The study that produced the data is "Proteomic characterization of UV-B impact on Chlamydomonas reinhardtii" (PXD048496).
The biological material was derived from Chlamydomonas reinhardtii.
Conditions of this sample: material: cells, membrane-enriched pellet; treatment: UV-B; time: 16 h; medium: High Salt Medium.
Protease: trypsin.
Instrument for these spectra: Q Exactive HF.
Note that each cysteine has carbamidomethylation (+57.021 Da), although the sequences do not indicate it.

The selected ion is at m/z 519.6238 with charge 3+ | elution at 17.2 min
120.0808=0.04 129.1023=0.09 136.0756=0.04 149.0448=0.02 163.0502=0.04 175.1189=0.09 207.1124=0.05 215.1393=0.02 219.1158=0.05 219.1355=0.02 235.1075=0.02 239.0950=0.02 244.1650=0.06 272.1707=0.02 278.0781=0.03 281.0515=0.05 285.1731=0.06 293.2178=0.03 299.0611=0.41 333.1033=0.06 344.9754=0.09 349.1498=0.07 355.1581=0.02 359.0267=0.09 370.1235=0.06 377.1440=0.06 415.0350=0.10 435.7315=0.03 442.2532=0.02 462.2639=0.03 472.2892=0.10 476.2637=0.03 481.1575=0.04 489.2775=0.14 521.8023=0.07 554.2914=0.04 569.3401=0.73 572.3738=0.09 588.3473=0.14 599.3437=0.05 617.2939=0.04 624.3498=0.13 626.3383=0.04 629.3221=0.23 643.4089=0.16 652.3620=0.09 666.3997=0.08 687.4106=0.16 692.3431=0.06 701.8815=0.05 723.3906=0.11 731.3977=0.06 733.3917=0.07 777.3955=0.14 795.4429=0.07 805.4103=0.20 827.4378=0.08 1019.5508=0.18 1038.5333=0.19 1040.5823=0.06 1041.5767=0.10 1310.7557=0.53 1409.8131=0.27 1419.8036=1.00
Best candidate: M[Oxidation]VLRPQEVVSVQR (confidence 99%)
PTMs: oxidation on M1
Molecular formula: C66H117N21O20S
Error: -0.6 ppm
Matched intensity: 23%
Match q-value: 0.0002
From protein: UDP-3-O-acyl-N-acetylglucosamine deacetylase (CHLRE_16g653350v5, A0A2K3CSZ9)
Location: 358-370
Taxon: Chlamydomonas reinhardtii
Neutral mass: 1555.850 Da
Stretches of unproven order: P5-E7, S10-Q12
Identified fragments:
1310.7557: y11
1409.8131: y12
687.4106: y6
489.2775: y4
588.3473: y5
723.3906: b6-18
1041.5767: y9
175.1189: y1
599.3437: y10^2+
219.1158: a2
476.2637: b8-18^2+
435.7315: b7^2+